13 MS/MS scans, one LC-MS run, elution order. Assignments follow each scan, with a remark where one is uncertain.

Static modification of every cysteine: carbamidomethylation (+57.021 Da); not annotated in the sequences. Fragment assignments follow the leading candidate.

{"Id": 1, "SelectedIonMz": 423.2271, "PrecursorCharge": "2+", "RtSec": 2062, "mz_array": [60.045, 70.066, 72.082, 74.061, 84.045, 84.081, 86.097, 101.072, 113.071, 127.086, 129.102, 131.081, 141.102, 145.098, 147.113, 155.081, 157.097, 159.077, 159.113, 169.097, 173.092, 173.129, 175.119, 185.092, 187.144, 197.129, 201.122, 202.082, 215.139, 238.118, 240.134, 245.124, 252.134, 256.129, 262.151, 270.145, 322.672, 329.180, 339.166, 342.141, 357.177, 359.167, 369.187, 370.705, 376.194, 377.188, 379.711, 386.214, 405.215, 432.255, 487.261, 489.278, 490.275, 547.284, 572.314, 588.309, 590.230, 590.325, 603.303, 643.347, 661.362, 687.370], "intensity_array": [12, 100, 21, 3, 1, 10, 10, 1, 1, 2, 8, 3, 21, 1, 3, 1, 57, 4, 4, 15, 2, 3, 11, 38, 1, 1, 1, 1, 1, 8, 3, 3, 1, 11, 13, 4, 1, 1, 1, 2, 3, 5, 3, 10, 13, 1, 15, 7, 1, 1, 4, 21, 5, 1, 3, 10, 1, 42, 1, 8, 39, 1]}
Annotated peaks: y1 +R = 175.119, y3 +PN = 386.214, y4 +T = 487.261, y5 +T = 588.309, y6 +V = 687.370, b2 +AS = 159.077, y3-17 = 369.187, b3-18 = 240.134, a2 = 131.081, Imm-S = 60.045, Imm-P = 70.066, Imm-V = 72.082, Imm-T = 74.061
Best candidate: ASVTTPNR
Confidence: moderate

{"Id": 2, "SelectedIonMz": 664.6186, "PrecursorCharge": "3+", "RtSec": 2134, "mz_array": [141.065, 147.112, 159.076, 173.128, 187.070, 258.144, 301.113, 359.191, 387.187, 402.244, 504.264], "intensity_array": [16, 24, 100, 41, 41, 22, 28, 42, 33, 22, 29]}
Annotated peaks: y1 +K = 147.112, y4 +VEE = 504.264, b2 +DA = 187.070, b3 +N = 301.113, y2-18 = 258.144, y3-18 = 387.187, a2 = 159.076
Best candidate: DANAGDKDGASDNQEVEEK
Confidence: low

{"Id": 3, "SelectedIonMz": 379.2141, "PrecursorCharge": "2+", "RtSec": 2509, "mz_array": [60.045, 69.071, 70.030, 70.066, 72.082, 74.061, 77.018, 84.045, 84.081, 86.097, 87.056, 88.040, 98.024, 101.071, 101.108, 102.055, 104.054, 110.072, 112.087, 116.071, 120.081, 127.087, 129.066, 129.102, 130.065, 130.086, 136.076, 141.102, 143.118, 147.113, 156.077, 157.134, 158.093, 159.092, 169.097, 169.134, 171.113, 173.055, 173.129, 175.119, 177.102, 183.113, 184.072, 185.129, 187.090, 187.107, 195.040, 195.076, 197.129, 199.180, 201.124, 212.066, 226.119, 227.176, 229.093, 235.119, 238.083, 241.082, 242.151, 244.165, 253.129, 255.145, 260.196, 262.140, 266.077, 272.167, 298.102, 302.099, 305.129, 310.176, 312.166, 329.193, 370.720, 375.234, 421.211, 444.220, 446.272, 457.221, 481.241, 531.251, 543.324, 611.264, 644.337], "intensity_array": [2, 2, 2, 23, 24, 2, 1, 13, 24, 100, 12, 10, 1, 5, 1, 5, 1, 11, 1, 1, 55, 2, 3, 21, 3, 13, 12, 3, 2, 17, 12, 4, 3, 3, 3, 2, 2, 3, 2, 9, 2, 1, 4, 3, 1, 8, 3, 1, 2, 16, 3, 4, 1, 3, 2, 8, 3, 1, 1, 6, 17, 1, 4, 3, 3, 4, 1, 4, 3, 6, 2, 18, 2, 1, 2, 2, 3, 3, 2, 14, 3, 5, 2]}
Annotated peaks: y1 +R = 175.119, y3 +GP = 329.193, y4 +D = 444.220, y5 +S = 531.251, y6 +L = 644.337, b2 +LL = 227.176, y1-17 = 158.093, y2-17 = 255.145, y3-17 = 312.166, a2 = 199.180, Imm-S = 60.045, Imm-P = 70.066, Imm-L/I = 86.097, Imm-D = 88.040, Imm-R-17 = 112.087
Best candidate: LLSDGPR
Confidence: high

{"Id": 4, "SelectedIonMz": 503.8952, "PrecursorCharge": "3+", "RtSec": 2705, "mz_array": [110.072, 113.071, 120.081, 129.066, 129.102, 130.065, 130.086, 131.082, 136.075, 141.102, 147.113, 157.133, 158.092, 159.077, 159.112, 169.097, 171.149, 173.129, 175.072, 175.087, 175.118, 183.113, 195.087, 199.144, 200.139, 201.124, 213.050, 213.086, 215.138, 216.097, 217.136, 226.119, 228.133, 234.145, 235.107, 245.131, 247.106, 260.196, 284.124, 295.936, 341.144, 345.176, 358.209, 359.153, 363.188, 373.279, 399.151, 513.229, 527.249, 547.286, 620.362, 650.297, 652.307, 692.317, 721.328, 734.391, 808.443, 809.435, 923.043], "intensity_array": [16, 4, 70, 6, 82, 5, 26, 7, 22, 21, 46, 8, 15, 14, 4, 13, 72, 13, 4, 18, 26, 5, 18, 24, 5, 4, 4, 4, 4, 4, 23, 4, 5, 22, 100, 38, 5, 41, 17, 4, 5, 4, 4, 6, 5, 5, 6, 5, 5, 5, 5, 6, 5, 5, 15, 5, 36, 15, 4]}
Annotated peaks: y1 +K = 147.113, y2 +S = 234.145, y3 +E = 363.188, y6 +GTE = 650.297, y7 +A = 721.328, y1-18 = 129.102, y1-17 = 130.086, y3-18 = 345.176, a2 = 235.107, PAD internal = 284.124, KAGT internal = 358.209, DDK internal = 359.153, PADD internal = 399.151, Imm-F = 120.081
Best candidate: DFPADDKAGTEESK
Confidence: high

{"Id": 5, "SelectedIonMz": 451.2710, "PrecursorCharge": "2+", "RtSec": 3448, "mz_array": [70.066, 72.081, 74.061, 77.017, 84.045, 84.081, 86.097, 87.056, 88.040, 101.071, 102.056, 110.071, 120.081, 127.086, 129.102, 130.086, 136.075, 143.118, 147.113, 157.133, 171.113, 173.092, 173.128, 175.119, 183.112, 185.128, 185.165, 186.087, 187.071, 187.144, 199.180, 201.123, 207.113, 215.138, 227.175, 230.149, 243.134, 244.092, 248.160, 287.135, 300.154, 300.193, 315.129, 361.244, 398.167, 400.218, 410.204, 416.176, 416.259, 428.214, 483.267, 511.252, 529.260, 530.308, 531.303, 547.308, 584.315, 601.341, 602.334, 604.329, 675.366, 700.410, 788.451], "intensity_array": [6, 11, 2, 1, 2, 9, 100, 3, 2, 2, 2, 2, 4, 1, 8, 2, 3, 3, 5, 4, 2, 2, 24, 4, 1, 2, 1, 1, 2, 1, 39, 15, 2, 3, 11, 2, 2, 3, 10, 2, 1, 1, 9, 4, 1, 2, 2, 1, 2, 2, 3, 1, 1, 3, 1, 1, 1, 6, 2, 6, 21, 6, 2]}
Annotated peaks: y1 +K = 147.113, y5 = 547.308, y6 +Q = 675.366, y7 +I = 788.451, b2 +II = 227.175, y1-18 = 129.102, y1-17 = 130.086, y2-17 = 201.123, a2 = 199.180, LE-28 internal = 215.138, LE internal = 243.134, Imm-E-18 = 84.045, Imm-K-17 = 84.081, Imm-L/I = 86.097, Imm-Q = 101.071, Imm-E = 102.056
Best candidate: IIQSLEAK
Confidence: very low
Also possible: LLAEKAEK (very low)
The fragments do not clearly separate these candidates.
Likely interfering peptide: SIVANGLAR (2+), giving y1 = 175.119, b3 = 300.193, y4 = 416.259, y6 = 601.341, y7 = 700.410

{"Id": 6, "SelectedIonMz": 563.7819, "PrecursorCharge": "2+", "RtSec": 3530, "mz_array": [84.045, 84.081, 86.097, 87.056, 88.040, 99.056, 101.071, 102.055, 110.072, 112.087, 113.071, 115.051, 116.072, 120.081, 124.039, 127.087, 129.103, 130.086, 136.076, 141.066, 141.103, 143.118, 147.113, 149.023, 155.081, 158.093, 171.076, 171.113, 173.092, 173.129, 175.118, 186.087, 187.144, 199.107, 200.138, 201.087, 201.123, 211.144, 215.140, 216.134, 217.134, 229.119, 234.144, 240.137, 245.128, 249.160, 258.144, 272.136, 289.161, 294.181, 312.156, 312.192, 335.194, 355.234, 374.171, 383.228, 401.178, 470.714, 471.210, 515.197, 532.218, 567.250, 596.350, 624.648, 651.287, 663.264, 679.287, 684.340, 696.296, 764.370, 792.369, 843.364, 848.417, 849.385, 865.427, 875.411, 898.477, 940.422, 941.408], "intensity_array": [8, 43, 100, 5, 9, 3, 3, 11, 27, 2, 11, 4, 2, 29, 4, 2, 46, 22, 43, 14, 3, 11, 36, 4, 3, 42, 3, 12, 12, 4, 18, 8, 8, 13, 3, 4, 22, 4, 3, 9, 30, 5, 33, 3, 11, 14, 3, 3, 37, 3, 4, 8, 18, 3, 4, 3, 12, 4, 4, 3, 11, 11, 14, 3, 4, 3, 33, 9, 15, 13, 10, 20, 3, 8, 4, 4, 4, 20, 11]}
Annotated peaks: y1 +K = 147.113, y2 +S = 234.144, y3 +T = 335.194, b3 +RED = 401.178, b4 +M = 532.218, b5 +F = 679.287, b6 +I = 792.369, y1-18 = 129.103, y1-17 = 130.086, y2-18 = 216.134, b4-17 = 515.197, b7-18 = 875.411, Imm-E-18 = 84.045, Imm-K-17 = 84.081, Imm-L/I = 86.097, Imm-D = 88.040, Imm-E = 102.055, Imm-R-17 = 112.087, Imm-F = 120.081
Best candidate: REDMFITSK
Confidence: high

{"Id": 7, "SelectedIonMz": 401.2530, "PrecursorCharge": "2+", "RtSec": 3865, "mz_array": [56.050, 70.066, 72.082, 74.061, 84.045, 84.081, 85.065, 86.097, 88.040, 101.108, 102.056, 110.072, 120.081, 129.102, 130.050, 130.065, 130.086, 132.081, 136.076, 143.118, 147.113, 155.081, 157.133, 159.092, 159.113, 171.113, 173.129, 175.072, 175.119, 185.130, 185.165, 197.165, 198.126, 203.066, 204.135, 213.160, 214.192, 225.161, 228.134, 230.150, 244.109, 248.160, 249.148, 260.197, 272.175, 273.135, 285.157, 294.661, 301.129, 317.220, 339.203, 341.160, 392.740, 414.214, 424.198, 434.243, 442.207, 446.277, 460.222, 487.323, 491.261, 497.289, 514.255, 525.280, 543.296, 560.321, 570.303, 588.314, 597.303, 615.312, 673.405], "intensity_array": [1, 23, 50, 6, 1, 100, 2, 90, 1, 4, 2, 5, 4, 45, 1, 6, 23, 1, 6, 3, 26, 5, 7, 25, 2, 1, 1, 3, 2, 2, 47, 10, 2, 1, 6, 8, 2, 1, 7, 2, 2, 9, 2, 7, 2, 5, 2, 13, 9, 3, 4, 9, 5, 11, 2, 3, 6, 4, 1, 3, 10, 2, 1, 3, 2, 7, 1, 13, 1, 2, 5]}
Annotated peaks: y1 +K = 147.113, y2 +G = 204.135, y5 +LWG = 560.321, y6 +L = 673.405, y1-18 = 129.102, y1-17 = 130.086, y5-17 = 543.296, b2-17 = 225.161, a1 = 101.108, a2 = 214.192, parent-17(2+) = 392.740, WGG internal = 301.129, LWGG internal = 414.214, Imm-K-17 = 84.081, Imm-L/I = 86.097, Imm-W = 159.092
Best candidate: KLLWGGK
Confidence: very low
Also possible: KINKNGK (very low)
The fragments do not clearly separate these candidates.

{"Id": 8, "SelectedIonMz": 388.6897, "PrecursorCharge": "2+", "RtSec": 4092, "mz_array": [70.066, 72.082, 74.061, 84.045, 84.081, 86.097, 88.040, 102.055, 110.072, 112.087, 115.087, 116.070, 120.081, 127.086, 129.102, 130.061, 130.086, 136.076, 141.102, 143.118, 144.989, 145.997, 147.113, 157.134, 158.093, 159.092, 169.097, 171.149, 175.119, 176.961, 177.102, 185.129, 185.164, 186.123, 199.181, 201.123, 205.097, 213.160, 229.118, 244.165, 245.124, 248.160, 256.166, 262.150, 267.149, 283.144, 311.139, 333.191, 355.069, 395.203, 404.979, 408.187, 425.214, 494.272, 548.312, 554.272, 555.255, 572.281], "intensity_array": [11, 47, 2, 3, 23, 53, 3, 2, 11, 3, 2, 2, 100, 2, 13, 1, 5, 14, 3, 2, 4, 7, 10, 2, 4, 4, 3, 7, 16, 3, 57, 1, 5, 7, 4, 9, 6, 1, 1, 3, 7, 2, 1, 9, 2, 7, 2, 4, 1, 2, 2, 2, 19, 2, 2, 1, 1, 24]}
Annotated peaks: no assignments
Best candidate: no peptide assigned

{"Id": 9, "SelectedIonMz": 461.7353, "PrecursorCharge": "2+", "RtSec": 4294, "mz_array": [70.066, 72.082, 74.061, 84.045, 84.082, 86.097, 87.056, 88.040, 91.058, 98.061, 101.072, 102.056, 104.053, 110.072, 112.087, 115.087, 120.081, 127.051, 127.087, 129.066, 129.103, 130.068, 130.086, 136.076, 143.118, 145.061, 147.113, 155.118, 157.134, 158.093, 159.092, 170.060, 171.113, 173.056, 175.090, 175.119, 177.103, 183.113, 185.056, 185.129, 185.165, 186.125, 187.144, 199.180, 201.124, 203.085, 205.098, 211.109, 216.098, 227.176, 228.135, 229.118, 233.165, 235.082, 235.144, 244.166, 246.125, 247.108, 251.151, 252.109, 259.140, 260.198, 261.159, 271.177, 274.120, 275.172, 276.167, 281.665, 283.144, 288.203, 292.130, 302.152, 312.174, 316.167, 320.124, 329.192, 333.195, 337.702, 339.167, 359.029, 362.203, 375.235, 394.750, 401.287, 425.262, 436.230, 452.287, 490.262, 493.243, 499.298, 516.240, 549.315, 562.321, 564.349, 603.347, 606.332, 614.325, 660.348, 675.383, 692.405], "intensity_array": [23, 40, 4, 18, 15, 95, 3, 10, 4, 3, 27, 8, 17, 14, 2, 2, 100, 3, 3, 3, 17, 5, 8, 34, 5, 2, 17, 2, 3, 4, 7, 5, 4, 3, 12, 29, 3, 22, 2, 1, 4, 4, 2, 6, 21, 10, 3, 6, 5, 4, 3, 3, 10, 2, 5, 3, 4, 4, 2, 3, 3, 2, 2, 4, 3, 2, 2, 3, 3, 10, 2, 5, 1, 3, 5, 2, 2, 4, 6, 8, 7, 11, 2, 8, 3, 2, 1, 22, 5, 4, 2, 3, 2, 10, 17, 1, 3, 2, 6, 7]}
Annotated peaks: y1 +R = 175.119, y2 +T = 276.167, y3 +V = 375.235, y4 +D = 490.262, y5 +I = 603.347, b2 +DG = 173.056, b3 +F = 320.124, y1-17 = 158.093, y2-17 = 259.140, a1 = 88.040, a2 = 145.061, a3 = 292.130, Imm-V = 72.082, Imm-T = 74.061, Imm-L/I = 86.097, Imm-R-17 = 112.087, Imm-F = 120.081
Best candidate: DGFIDVTR
Confidence: high

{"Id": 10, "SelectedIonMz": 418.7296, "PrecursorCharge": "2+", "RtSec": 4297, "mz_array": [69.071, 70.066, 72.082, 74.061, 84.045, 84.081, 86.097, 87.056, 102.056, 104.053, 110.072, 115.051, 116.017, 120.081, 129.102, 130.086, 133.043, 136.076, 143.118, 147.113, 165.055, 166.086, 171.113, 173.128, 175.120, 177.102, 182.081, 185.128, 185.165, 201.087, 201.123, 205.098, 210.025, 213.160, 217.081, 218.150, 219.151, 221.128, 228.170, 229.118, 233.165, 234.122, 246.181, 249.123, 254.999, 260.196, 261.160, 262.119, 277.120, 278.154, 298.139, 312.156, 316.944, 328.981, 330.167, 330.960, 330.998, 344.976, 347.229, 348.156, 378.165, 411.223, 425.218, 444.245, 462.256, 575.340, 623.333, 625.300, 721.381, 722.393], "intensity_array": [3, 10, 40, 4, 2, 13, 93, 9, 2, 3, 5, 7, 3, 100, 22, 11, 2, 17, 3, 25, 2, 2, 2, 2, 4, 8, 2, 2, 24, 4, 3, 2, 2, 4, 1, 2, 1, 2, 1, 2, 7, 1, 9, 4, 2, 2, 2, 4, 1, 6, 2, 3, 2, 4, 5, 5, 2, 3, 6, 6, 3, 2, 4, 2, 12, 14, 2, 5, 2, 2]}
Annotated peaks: y1 +K = 147.113, y2 +V = 246.181, y3 +T = 347.229, y4 +D = 462.256, y5 +L = 575.340, b2 +GG = 115.051, b3 +F = 262.119, y1-18 = 129.102, y1-17 = 130.086, y2-18 = 228.170, y4-18 = 444.245, a2 = 87.056, a3 = 234.122, TV-28 internal = 173.128, GF-28 internal = 177.102, TV internal = 201.123, GF internal = 205.098, DT internal = 217.081, LD internal = 229.118, FL-28 internal = 233.165, FL internal = 261.160, LDT-18 internal = 312.156, LDT internal = 330.167, Imm-V = 72.082, Imm-T = 74.061, Imm-K-17 = 84.081, Imm-L/I = 86.097, Imm-F = 120.081
Best candidate: GGFLDTVK
Confidence: high

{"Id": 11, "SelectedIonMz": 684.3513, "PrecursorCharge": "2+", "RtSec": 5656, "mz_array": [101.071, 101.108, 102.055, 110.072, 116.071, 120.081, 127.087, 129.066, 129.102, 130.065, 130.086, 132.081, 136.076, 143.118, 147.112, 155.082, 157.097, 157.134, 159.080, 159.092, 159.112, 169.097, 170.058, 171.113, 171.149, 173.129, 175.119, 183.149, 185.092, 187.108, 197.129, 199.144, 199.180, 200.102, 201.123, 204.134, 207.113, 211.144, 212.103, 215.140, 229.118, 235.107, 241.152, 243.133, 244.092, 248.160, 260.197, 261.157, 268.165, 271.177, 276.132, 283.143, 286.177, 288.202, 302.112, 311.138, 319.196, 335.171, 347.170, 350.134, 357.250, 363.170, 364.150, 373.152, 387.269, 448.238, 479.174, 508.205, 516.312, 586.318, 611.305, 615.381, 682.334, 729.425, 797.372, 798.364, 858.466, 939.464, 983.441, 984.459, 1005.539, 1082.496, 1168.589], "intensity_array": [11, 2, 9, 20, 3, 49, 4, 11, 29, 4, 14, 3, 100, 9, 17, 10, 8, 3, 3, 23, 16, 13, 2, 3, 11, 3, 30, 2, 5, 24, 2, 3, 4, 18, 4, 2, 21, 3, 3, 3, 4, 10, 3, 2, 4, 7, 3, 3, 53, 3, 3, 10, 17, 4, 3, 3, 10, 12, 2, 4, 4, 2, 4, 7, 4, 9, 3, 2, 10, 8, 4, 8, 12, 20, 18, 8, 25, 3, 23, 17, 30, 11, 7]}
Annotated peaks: y1 +R = 175.119, y2 +I = 288.202, y3 +V = 387.269, y4 +E = 516.312, y5 +V = 615.381, y6 +N = 729.425, y7 +E = 858.466, y8 +F = 1005.539, y9 +Y = 1168.589, b2 +AG = 129.066, b3 +A = 200.102, b4 +Y = 363.170, y2-17 = 271.177, a2 = 101.071, a4 = 335.171, Imm-E = 102.055, Imm-F = 120.081, Imm-Y = 136.076
Best candidate: AGAYFENVEVIR
Confidence: very high
Likely interfering peptide: VSVVWDAYEATK (2+), giving y1 = 147.112, b2 = 187.108, y2 = 248.160, b3 = 286.177, y3 = 319.196, y4 = 448.238, y5 = 611.305, y8 = 983.441

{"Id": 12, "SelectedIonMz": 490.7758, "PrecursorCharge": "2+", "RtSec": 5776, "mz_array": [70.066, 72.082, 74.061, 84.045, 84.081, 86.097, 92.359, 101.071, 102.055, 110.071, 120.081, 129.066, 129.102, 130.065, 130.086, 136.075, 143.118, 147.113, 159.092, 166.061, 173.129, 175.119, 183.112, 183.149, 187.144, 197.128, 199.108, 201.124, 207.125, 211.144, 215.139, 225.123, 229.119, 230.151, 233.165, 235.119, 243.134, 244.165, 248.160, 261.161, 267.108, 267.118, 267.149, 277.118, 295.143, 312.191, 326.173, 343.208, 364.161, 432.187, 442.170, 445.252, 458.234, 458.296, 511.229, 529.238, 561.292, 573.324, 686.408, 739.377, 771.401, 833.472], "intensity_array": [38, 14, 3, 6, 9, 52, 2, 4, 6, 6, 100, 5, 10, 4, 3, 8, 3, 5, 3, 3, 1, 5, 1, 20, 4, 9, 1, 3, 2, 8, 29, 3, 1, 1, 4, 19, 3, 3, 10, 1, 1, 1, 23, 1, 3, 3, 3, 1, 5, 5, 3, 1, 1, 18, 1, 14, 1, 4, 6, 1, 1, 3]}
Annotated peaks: y1 +K = 147.113, y2 +T = 248.160, y4 +PI = 458.296, y5 +D = 573.324, y6 +I = 686.408, y7 +F = 833.472, b2 +FF = 295.143, y1-18 = 129.102, y1-17 = 130.086, y2-18 = 230.151, a2 = 267.149, PI-28 internal = 183.149, IT-28 internal = 187.144, IT-18 internal = 197.128, ID-28 internal = 201.124, PI internal = 211.144, IT internal = 215.139, ID internal = 229.119, FI-28 internal = 233.165, FI internal = 261.161, PIT internal = 312.191, IDP internal = 326.173, Imm-P = 70.066, Imm-T = 74.061, Imm-K-17 = 84.081, Imm-L/I = 86.097, Imm-F = 120.081
Best candidate: FFIDPITK
Confidence: high

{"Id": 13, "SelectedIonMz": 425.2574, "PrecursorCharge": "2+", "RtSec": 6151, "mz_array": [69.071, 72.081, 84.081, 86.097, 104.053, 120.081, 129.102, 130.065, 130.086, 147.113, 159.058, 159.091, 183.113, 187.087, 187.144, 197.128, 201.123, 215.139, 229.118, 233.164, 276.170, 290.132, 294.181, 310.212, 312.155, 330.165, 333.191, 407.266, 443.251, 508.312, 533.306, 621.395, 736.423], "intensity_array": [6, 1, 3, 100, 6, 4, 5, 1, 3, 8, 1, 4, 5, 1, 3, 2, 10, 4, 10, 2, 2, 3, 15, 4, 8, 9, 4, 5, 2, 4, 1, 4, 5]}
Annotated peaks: y1 +K = 147.113, y2 +F = 294.181, y3 +L = 407.266, y4 +T = 508.312, y5 +L = 621.395, y6 +D = 736.423, b2 +ID = 229.118, b4 +LT = 443.251, y1-18 = 129.102, y1-17 = 130.086, y2-18 = 276.170, a2 = 201.123, LT-28 internal = 187.144, LT-18 internal = 197.128, LT internal = 215.139, DLT-18 internal = 312.155, DLT internal = 330.165, Imm-K-17 = 84.081, Imm-L/I = 86.097, Imm-F = 120.081
Best candidate: IDLTLFK
Confidence: high

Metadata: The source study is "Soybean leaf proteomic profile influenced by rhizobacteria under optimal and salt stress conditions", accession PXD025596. Sample: Glycine max. The proteins had been digested by trypsin. The data come from Q Exactive HF.